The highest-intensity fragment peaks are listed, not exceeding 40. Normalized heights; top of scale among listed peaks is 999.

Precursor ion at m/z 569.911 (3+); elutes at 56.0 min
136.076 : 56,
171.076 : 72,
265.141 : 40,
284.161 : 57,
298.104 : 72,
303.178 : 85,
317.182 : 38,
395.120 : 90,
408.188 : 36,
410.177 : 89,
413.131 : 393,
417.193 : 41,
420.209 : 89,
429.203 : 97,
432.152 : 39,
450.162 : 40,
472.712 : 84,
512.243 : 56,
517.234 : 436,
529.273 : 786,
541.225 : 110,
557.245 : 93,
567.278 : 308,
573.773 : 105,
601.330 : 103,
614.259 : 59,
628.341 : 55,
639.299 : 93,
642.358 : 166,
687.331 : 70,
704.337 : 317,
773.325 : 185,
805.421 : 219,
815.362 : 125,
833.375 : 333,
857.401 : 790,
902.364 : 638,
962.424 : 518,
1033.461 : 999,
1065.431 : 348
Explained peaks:
y4+	420.209
y5+	567.278
y6+	704.337
y7+	833.375
y7++	417.193
y8+	962.424
y9+	1033.461
y9++	517.234
y10++	573.773
y11++	639.299
y7-H2O+	815.362
y7-H2O++	408.188
y8-H2O++	472.712
b3-H2O+	298.104
b4-H2O+	413.131
First choice: EGEDMIAEEHFGSEK
Confidence: 99%
Mods: none
Formula: C71H106N18O29S
Matched intensity: 47%
Bonds covered: 8 of 14
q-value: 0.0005
Source protein: Spectrin beta chain, non-erythrocytic 1 (SPTBN1, Q01082)
Protein's organism: Homo sapiens
Neutral mass: 1706.711 Da
Probably co-isolated: HSGQFTDEYLPEQR (3+), giving y2+ 303.178, b4+ 410.177, y4+ 529.273, b5+ 557.245, y5+ 642.358, b7+ 773.325, y6+ 805.421, b8+ 902.364, b9+ 1065.431

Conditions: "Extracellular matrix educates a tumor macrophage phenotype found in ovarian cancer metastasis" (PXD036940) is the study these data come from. Derived from Homo sapiens. Sample details: clinical group: ovarian cancer metastasis; extract: ECM enrichment, urea solubilization, trypsin digest. Digestion of the proteins employed trypsin. Run on Q Exactive.